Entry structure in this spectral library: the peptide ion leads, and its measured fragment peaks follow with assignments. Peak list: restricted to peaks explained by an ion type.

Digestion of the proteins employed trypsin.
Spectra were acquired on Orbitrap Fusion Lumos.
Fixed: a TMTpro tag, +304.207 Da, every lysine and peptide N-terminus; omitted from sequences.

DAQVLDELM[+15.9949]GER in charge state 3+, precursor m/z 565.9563
{175.119, 7} <y1>
{245.077, 4} <int DE>
{305.214, 4} <cleaved tag>
{358.161, 4} <int LDE>
{361.182, 12} <y3>
{420.240, 17} <b1>
{444.219, 9} <y4-CH4SO>
{463.283, 4} <a2>
{491.278, 29} <b2>
{508.219, 10} <y4>
{557.302, 12} <y5-CH4SO>
{591.341, 13} <a3>
{619.336, 100} <b3>
{621.300, 9} <y5>
{686.345, 19} <y6-CH4SO>
{690.407, 8} <a4>
{701.379, 4} <b4-NH3>
{718.404, 32} <b4>
{750.343, 7} <y6>
{801.371, 44} <y7-CH4SO>
{865.370, 20} <y7>
{914.457, 22} <y8-CH4SO>
{978.454, 8} <y8>
{1013.528, 4} <y9-CH4SO>
Reliability: very strong

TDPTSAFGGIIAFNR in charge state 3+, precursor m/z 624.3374
{120.080, 30} <F immonium>
{175.118, 7} <y1>
{262.117, 8} <int FN>
{272.135, 8} <y2-NH3>
{289.162, 4} <y2>
{406.262, 7} <b1>
{419.203, 6} <y3-NH3>
{436.229, 13} <y3>
{490.240, 5} <y4-NH3>
{507.266, 33} <y4>
{521.287, 100} <b2>
{618.340, 5} <b3>
{620.350, 51} <y5>
{701.377, 13} <b4-H2O>
{719.388, 10} <b4>
{733.434, 9} <y6>
{788.408, 30} <b5-H2O>
{790.456, 25} <y7>
{806.419, 11} <b5>
{847.476, 69} <y8>
{859.445, 10} <b6-H2O>
{877.456, 24} <b6>
{994.544, 21} <y9>
{1065.582, 6} <y10>
{1138.567, 9} <b9>
{1152.612, 5} <y11>
{1153.615, 5} <y11 isotope>
Reliability: very strong

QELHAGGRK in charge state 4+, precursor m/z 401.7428
{110.071, 55} <H immonium>
{112.087, 5} <R-NH3 immonium>
{209.104, 7} <int HA>
{305.215, 31} <cleaved tag>
{310.525, 34} <y6³⁺>
{361.235, 19} <y4²⁺>
{396.755, 70} <y5²⁺>
{405.279, 8} <a1>
{406.733, 13} <b4²⁺>
{433.274, 62} <b1>
{451.319, 11} <y1>
{465.284, 57} <y6²⁺>
{521.826, 12} <y7²⁺>
{534.321, 19} <a2>
{562.316, 100} <b2>
{586.347, 18} <y8²⁺>
{647.405, 13} <a3>
{675.400, 43} <b3>
{704.437, 5} <y4-NH3>
Reliability: very strong